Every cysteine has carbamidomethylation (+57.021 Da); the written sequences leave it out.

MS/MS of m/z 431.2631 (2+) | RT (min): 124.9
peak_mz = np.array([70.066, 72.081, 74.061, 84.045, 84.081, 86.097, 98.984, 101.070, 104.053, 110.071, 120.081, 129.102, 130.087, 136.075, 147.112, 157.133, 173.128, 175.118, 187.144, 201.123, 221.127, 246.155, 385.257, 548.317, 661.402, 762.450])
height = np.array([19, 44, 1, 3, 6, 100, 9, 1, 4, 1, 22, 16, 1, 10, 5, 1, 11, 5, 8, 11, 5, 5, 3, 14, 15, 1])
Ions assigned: y1 +R = 175.118, y3 +LP = 385.257, y4 +Y = 548.317, y5 +L = 661.402, y6 +T = 762.450, b2 +VT = 201.123, a2 = 173.128, imm(P) = 70.066, imm(V) = 72.081, imm(T) = 74.061, imm(L/I) = 86.097, imm(Y) = 136.075
Candidates, best first:
#1 VTLYLPR, probability 99%
Calculated mass: 860.5120 Da
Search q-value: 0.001
Observed mass: 860.512 Da
Residues whose order the peaks leave open: L5-P6

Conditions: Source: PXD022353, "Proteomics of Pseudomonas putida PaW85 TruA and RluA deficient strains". In terms of species, the sample is from Pseudomonas putida KT2440. Sample conditions: strain: PaW85 (KT2440 isogenic); material: whole cells; genotype: rluA deletion; medium: M9 glucose + casamino acids; time: mid-log phase. Digestion enzyme: trypsin. These spectra were measured on LTQ Orbitrap XL.